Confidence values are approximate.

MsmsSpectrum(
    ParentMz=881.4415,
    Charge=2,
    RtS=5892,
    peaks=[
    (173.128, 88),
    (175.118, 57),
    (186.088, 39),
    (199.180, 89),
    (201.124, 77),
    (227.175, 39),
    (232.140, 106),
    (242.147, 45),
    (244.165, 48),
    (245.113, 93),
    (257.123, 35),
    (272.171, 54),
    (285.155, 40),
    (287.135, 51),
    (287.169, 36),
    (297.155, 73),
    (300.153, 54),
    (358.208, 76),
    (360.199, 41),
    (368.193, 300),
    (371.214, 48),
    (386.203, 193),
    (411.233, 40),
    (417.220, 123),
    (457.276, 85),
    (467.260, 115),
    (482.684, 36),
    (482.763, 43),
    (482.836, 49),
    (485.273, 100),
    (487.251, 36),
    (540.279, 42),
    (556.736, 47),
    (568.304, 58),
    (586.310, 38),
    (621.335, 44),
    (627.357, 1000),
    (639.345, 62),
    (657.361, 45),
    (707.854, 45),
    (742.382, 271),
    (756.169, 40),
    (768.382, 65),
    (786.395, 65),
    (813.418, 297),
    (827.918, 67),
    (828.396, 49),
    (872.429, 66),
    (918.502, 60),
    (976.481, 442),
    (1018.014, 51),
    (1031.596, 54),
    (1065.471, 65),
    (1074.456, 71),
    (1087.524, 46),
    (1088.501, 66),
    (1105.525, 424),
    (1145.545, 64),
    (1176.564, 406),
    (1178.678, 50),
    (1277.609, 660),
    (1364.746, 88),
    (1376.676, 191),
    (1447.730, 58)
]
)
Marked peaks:
* 173.128 = a2
* 175.118 = y1
* 186.088 = int GQ
* 201.124 = b2
* 232.140 = y2
* 285.155 = int GGAV
* 297.155 = b4-18
* 358.208 = a5
* 360.199 = y3
* 368.193 = b5-18
* 386.203 = b5
* 417.220 = y4
* 457.276 = a6
* 467.260 = b6-18
* 485.273 = b6
* 568.304 = b7-18
* 627.357 = y6
* 639.345 = b8-18
* 657.361 = b8
* 742.382 = y7
* 768.382 = b9-18
* 786.395 = b9
* 813.418 = y8
* 872.429 = precursor-18^2
* 976.481 = y9
* 1087.524 = y10-18
* 1088.501 = y10-17
* 1105.525 = y10
* 1176.564 = y11
* 1277.609 = y12
* 1376.676 = y13
Top candidate: SLGGAVTAEYADPLGQGR
How sure: 0.99
PTMs: none
Precursor error: -0.5 ppm
Backbone bonds with an ion: 13 of 17
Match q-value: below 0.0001
Observed mass: 1760.868 Da
Residues whose order the peaks leave open: S1-L2, G3-A5, P13-L14

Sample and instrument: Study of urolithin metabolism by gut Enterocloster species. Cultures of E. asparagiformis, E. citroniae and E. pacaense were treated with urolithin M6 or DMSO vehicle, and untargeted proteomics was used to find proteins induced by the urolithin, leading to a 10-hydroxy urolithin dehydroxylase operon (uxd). The enzyme used for digestion was trypsin. Acquisition was done on Orbitrap Fusion.